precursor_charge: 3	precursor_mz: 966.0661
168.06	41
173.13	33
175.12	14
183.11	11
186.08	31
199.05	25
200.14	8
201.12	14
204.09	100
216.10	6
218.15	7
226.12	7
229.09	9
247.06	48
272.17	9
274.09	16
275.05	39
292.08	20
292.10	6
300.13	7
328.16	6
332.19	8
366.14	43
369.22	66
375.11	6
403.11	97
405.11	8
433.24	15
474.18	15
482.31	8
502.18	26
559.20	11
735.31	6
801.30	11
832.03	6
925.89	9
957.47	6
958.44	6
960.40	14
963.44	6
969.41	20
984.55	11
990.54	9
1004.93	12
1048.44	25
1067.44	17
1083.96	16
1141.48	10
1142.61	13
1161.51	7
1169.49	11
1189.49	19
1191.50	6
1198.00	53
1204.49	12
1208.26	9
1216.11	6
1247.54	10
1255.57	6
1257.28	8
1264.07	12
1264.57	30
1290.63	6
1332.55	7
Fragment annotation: y2-H2O (200.14), y2-NH3 (201.12), int TN (216.10), y2 (218.15), int GGN (229.09), a2 (247.06), b2 (275.05), int GGNA (300.13), int VGGN (328.16), y3 (332.19), a3 (375.11), b3 (403.11), y4 (433.24), a4 (474.18), b4 (502.18), b5 (559.20), y13 2+ (735.31), b8 (801.30), y24 3+ (832.03), y16 2+ (925.89), y17 2+ (969.41), y18 2+ (1004.93), y19 2+ (1048.44), y10 (1067.44), y20 2+ (1083.96), y22 2+ (1169.49), y23-NH3 2+ (1189.49), y23 2+ (1198.00), y11 (1204.49), y24 2+ (1247.54), y12 (1332.55)
Assignment: C(pyrocam)MQVGGNASASSFFHQHGC(cam)STNDTNAK - moderate
Measured neutral mass: 2895.176 Da

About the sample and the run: Enzyme: trypsin. MS2 fragmentation method: HCD.